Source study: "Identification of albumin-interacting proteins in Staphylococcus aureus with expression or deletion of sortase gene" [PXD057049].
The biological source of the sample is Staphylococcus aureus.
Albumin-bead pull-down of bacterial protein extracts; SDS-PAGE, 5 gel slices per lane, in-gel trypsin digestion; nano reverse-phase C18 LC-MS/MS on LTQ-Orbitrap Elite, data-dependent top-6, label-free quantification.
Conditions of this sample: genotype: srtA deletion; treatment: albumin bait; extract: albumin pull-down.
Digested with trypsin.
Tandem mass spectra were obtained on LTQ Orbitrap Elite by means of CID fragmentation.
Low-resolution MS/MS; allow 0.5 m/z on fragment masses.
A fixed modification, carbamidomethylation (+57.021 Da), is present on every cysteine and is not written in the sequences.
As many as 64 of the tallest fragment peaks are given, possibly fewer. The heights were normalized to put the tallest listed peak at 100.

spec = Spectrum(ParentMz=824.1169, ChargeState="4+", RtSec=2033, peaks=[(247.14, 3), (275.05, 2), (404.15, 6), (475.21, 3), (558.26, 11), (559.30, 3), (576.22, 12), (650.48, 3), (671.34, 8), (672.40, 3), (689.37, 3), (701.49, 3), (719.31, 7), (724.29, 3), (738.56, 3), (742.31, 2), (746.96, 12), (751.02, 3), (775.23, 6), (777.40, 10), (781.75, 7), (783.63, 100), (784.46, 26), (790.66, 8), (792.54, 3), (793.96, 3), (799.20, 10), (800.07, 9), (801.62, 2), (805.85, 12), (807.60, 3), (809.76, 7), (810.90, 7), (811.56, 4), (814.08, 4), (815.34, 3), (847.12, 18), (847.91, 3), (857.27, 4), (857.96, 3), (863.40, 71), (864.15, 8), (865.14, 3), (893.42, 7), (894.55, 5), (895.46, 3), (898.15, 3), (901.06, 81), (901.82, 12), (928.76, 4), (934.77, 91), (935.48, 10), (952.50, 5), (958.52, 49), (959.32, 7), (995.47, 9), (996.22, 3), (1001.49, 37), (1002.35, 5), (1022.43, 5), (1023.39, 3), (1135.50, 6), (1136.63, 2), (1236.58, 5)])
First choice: no peptide assigned
Neutral mass: 3292.438 Da